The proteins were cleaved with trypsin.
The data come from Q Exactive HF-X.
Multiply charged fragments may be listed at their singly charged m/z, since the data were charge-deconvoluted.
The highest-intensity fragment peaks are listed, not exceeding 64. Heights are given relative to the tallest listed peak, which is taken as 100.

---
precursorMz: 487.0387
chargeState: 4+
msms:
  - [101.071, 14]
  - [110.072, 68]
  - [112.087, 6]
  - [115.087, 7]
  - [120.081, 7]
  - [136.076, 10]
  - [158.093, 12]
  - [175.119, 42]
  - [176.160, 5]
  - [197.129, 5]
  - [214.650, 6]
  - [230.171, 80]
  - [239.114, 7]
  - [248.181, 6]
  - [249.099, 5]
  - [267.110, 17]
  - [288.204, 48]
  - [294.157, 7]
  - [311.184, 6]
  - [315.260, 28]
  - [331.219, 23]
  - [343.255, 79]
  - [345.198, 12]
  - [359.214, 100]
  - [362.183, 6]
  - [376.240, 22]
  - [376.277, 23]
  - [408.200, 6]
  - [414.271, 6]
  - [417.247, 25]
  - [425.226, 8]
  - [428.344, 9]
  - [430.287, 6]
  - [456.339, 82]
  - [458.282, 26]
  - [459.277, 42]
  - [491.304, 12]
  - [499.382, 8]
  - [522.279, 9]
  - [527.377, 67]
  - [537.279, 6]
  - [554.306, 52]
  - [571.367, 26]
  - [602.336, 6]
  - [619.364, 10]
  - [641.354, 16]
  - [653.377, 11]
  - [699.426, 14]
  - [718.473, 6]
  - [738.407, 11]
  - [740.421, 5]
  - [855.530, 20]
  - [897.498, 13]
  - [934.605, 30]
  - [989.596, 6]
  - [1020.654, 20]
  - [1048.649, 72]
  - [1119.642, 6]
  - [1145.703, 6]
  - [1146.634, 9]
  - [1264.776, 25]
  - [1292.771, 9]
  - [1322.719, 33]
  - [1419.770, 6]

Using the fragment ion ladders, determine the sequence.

With a charge of 4+, the precursor at m/z 487.0387 amounts to 1944.126 Da as a neutral molecule.

y series, C-terminal end first, starting from the mass of water plus a proton (19.018):
y1 175.119: +156.101 = R
y2 288.204: +113.085 = L/I
y3 417.247: +129.043 = E
y4 554.306: +137.059 = H
y5 653.377: +99.071 = V
y7 897.498: +244.121 = a gap that fits F + P, or L/I + M (order open)
Beyond the last y ion, up to the whole peptide (MH+): 1047.63 = an open gap

b ladder as read from the N-terminus, with a proton (1.007) as the base:
b1 343.255: +342.248 = L/I with the terminal +229.16
b2 456.339: +113.084 = L/I
b3 527.377: +71.038 = A
b? 934.605: +407.228 = an open gap
b? 1048.649: +114.044 = N
b? 1145.703: +97.054 = P
b? 1292.771: +147.068 = F

That gives [TMT6plex]-LLA[407.228]NPFVHELR; these steps do not settle the rest. L stands for leucine or isoleucine, which have the same mass.

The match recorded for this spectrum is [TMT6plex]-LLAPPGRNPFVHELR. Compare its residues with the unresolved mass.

407.228: PPGR, 407.228 by calculation
Total: 1944.126 Da calculated, 1944.126 Da from the precursor.

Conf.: 99%
Labelled peaks: imm(H) (110.072); imm(R-NH3) (112.087); imm(F) (120.081); y1-NH3 (158.093); y1 (175.119); tag ion (230.171); HE-CO internal (239.114); HE-H2O internal (249.099); HE internal (267.110); y2 (288.204); PGR internal (311.184); a1 (315.260); b1 (343.255); y3 (417.247); PGRN internal (425.226); a2 (428.344); b2 (456.339); a3 (499.382); PPGRN internal (522.279); b3 (527.377); y4-NH3 (537.279); y4 (554.306); y5 (653.377); y7 (897.498); b7 (934.605); a8 (1020.654); b8 (1048.649); b9 (1145.703); a10 (1264.776); b10 (1292.771)